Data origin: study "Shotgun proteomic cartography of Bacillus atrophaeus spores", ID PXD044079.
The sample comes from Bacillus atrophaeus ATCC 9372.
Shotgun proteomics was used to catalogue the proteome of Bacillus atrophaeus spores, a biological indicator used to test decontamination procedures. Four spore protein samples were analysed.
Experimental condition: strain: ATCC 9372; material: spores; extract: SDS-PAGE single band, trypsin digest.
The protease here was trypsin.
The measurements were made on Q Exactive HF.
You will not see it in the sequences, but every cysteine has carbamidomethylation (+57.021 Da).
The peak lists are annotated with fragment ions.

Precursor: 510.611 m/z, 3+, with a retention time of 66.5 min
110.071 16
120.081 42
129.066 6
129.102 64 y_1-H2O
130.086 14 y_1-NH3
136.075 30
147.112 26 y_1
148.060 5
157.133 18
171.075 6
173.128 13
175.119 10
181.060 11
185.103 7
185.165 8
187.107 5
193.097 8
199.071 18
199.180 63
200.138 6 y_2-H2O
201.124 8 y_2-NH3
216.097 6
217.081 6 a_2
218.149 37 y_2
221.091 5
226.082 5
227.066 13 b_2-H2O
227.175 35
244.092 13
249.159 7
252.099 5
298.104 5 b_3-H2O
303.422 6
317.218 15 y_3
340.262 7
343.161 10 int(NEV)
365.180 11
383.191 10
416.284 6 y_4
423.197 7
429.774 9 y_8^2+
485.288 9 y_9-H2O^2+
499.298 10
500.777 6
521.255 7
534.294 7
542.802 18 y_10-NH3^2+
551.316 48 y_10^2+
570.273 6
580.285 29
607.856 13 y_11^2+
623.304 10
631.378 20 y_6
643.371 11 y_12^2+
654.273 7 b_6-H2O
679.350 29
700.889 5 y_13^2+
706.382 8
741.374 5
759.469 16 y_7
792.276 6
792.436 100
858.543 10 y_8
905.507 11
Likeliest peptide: EDAINEVKNTVVAK (99%)
Modifications: none | Chemical formula: C65H112N18O24 | Calculated monoisotopic mass: 1528.8097 Da | Explained intensity: 38% | Bonds covered: 11 of 13 | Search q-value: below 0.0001 | Protein match: Polyribonucleotide nucleotidyltransferase (pnp, A0ABM5LWP3) | Organism: Bacillus atrophaeus | Measured neutral mass: 1528.811 Da | Residues the ladder does not order: N5-E6, N9-T10